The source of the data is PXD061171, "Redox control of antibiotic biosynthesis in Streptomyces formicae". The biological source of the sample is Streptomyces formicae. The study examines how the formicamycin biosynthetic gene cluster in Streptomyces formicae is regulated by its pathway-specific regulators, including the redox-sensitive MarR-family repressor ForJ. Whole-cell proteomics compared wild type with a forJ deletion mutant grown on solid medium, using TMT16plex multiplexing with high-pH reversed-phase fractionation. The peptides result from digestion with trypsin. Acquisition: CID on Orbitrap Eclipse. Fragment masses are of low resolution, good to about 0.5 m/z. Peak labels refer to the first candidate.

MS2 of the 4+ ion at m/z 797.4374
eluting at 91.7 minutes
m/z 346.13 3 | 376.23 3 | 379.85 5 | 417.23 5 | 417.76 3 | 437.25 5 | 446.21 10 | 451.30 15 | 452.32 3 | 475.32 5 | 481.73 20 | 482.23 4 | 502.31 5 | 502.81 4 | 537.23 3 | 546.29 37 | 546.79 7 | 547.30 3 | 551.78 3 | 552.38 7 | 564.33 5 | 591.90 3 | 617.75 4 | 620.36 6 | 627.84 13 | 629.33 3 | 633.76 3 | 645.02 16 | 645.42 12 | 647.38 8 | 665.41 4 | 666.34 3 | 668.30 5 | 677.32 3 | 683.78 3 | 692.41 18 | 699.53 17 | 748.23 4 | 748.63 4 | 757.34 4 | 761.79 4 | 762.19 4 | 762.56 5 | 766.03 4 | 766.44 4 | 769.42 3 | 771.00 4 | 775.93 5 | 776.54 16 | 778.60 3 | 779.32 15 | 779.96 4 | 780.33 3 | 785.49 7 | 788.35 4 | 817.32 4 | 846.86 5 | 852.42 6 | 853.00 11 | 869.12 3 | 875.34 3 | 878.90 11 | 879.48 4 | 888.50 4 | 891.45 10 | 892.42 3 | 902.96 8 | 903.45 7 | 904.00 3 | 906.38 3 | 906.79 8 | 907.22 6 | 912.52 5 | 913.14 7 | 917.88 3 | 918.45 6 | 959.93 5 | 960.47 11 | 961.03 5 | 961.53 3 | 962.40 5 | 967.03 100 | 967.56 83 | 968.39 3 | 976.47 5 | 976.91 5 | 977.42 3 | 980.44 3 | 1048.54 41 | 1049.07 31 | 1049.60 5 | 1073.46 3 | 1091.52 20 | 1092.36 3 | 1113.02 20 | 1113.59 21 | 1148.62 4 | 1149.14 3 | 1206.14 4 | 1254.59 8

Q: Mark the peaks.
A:
y(7): 757.34
y(15)^2+: 775.93
y(19)^2+: 967.03
y(19)^3+: 645.02
y(20)^2+: 1048.54
y(20)^3+: 699.53
y(21)^2+: 1113.59
y(22)^2+: 1148.62
y(23)^2+: 1206.14
b(1): 376.23
b(2): 475.32
b(3): 546.29
b(4): 647.38
b(6): 891.45
b(6)^2+: 446.21
b(7): 962.40
b(7)^2+: 481.73
b(8): 1091.52
b(9): 1254.59
b(9)^2+: 627.84
b(4)-H2O: 629.33
b(6) isotope: 892.42
b(8) isotope: 1092.36

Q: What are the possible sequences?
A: [TMTpro]-AVATEDAEYPADVVVLGIGVRPETALAR (very strong, 99%)

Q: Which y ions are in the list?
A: y7, y15, y19, y20, y21, y22 and y23.